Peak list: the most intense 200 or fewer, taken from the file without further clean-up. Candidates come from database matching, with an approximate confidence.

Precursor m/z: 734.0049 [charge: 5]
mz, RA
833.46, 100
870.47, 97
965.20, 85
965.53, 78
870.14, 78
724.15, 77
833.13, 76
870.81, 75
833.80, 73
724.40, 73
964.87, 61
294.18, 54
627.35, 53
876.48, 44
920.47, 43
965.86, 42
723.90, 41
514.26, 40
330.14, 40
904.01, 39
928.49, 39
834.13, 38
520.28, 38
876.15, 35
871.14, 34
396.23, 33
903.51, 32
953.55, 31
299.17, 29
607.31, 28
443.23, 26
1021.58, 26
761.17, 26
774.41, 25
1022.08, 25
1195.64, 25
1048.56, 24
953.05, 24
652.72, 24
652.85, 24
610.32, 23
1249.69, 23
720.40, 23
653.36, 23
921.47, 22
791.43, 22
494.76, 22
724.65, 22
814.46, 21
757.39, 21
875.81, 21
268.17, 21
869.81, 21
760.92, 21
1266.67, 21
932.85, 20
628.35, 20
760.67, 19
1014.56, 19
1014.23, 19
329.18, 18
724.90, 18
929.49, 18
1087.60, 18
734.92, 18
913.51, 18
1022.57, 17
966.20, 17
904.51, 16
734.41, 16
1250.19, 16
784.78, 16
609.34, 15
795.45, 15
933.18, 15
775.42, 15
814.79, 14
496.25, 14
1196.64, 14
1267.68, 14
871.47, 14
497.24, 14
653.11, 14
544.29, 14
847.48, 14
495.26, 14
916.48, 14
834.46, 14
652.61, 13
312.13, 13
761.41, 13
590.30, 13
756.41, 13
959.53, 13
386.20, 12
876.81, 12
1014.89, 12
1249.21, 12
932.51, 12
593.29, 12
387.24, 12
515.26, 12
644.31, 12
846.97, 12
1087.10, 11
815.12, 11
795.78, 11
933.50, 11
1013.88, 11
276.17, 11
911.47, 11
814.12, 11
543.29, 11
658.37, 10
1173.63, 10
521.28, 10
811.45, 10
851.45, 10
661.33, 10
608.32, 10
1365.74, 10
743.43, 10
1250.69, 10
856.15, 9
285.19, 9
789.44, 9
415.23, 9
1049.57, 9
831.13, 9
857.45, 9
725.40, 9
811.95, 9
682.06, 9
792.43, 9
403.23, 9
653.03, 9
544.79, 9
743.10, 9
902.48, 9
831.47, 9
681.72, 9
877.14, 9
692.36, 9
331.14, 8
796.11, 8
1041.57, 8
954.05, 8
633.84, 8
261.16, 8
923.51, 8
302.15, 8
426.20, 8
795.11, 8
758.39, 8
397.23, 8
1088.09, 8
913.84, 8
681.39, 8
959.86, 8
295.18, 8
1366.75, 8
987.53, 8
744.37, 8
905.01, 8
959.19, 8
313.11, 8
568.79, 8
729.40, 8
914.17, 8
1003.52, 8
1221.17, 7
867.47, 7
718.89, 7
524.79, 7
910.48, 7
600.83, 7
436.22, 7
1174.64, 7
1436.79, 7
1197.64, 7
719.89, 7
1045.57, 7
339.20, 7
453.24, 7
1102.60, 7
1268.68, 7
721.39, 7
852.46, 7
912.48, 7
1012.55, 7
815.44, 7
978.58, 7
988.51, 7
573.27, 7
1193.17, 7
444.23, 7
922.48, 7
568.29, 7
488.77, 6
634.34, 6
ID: AINSQIFPGIQGGPLMHVIAGKAVAFKEALSPEFK, 99%
PTMs: none; Formula: C170H269N43O45S; Intensity explained: 61%; Bonds covered: 28 of 34; From protein: Serine hydroxymethyltransferase (glyA, Q1D345); Protein positions: 248-282; Observed mass: 3664.988 Da; Order taken from the database: A1-N3, P14-L15, G21-K22, P32-E33, F34-K35
Fragment assignments: 261.16 = internal-IF | 268.17 = internal-PGI | 276.17 = y2-H2O | 294.18 = y2 | 295.18 = y2 M+1 | 299.17 = b3 | 302.15 = internal-FPG | 312.13 = internal-NSQ-H2O | 329.18 = internal-SQI | 330.14 = internal-NSQ | 331.14 = internal-NSQ M+1 | 386.20 = b4 | 396.23 = y7 2+ | 415.23 = internal-IFPG | 443.23 = internal-INSQ | 444.23 = internal-INSQ M+1 | 453.24 = internal-PGIQG | 496.25 = b5-H2O | 497.24 = b5-NH3 | 514.26 = b5 | 515.26 = b5 M+1 | 520.28 = y4 | 521.28 = y4 M+1 | 524.79 = y9 2+ | 607.31 = y5 | 608.32 = y5 M+1 | 609.34 = b6-H2O | 610.32 = b6-NH3 | 627.35 = b6 | 628.35 = b6 M+1 | 633.84 = y11 2+ | 681.39 = y19 3+ | 681.72 = y19 3+ M+1 | 682.06 = y19 3+ M+2 | 718.89 = y13 2+ | 720.40 = y6 | 721.39 = y6 M+1 | 756.41 = b7-H2O | 757.39 = b7-NH3 | 758.39 = b7-NH3 M+1 | 774.41 = b7 | 775.42 = b7 M+1 | 791.43 = y7 | 792.43 = y7 M+1 | 795.11 = y22 3+ | 795.45 = y22 3+ M+1 | 795.78 = y22 3+ M+2 | 796.11 = y22 3+ M+3 | 811.45 = y15 2+ | 811.95 = y15 2+ M+1 | 814.12 = y23 3+ | 814.46 = y23 3+ M+1 | 814.79 = y23 3+ M+2 | 815.12 = y23 3+ M+3 | 833.13 = y24 3+ | 833.46 = y24 3+ M+1 | 833.80 = y24 3+ M+2 | 834.13 = y24 3+ M+3 | 846.97 = y16 2+ | 847.48 = y16 2+ M+1 | 875.81 = y25 3+ | 876.15 = y25 3+ M+1 | 876.48 = y25 3+ M+2 | 876.81 = y25 3+ M+3 | 903.51 = y17 2+ | 904.01 = y17 2+ M+1 | 904.51 = y17 2+ M+2 | 905.01 = y17 2+ M+3 | 910.48 = b9-H2O | 911.47 = b9-NH3 | 912.48 = b9-NH3 M+1 | 913.51 = y26 3+ | 913.84 = y26 3+ M+1 | 914.17 = y26 3+ M+2 | 920.47 = y8 | 921.47 = y8 M+1 | 922.48 = y8 M+2 | 928.49 = b9 | 929.49 = b9 M+1 | 932.51 = y27 3+ | 932.85 = y27 3+ M+1 | 933.18 = y27 3+ M+2 | 953.05 = y18 2+ | 953.55 = y18 2+ M+1 | 954.05 = y18 2+ M+2 | 959.19 = b28 3+ | 964.87 = y28 3+ | 965.20 = y28 3+ M+1 | 965.53 = y28 3+ M+2 | 965.86 = y28 3+ M+3 | 987.53 = b19 2+ | 1013.88 = y29 3+ | 1021.58 = y19 2+ | 1022.08 = y19 2+ M+1 | 1022.57 = y19 2+ M+2 | 1041.57 = b10 | 1048.56 = y9 | 1049.57 = y9 M+1 | 1087.10 = y20 2+ | 1087.60 = y20 2+ M+1 | 1195.64 = y10 | 1196.64 = y10 M+1 | 1197.64 = y10 M+2 | 1266.67 = y11 | 1267.68 = y11 M+1 | 1268.68 = y11 M+2 | 1365.74 = y12 | 1366.75 = y12 M+1 | 1436.79 = y13

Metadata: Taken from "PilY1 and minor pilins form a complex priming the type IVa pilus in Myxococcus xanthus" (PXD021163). Taxonomy: Myxococcus xanthus DK 1622. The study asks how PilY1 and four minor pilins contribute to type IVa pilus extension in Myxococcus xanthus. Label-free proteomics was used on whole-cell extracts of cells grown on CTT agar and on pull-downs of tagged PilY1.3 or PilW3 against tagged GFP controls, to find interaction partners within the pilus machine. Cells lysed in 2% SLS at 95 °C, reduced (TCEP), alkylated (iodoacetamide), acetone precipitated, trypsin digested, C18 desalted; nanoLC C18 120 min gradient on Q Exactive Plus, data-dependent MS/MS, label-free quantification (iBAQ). Sample conditions: strain: DK1622 derivative. Protease used: trypsin.